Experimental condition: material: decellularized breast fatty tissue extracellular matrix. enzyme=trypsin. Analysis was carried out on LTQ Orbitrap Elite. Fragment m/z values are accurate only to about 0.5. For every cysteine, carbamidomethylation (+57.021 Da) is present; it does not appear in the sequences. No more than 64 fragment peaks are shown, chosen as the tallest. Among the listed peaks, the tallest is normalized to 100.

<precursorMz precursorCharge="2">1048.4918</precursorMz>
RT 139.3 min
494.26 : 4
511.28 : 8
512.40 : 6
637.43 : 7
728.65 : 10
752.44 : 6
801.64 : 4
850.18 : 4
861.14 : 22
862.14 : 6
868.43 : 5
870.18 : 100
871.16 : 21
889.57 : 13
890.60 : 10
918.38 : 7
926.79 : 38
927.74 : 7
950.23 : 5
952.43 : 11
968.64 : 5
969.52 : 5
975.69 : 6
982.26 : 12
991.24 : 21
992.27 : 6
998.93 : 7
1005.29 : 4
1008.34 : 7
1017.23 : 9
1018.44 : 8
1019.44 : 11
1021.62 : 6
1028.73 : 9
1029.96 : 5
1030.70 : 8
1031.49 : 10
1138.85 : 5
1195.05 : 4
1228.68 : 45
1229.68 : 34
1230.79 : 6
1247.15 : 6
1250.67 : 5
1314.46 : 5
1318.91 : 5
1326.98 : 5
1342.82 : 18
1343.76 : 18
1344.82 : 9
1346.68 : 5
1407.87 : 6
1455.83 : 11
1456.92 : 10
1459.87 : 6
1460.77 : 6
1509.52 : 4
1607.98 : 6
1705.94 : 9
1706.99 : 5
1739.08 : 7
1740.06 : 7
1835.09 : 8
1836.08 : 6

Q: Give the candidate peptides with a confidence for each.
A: DELPADLNPLEHDFVEDK
Match confidence: 99%

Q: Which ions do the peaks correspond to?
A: {"y15++": 870.18, "y10": 1228.68, "y16++": 926.79, "y10 M+1": 1229.68, "y15-H2O++": 861.14, "y17++": 991.24, "y11 M+1": 1343.76, "y11": 1342.82, "y7": 889.57, "y17-H2O++": 982.26, "y12": 1455.83, "y12++": 728.65, "y12 M+1": 1456.92, "y7 M+1": 890.60, "b15": 1705.94, "b12": 1344.82, "b16 or y16-NH3": 1835.09, "y5": 637.43, "y15": 1739.08, "y15 M+1": 1740.06, "b13": 1459.87, "y6": 752.44, "b13 M+1": 1460.77, "b15 M+1": 1706.99, "b8": 868.43}

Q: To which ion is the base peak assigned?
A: What appears at m/z 870.18 is y15++, namely the last 15 residues (PADLNPLEHDFVEDK), charge 2+.

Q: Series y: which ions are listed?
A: y5, y6, y7, y10, y11, y12, y15, y16 and y17.

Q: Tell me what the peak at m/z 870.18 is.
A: The signal at m/z 870.18 corresponds to y15++, namely the last 15 residues (PADLNPLEHDFVEDK), charge 2+.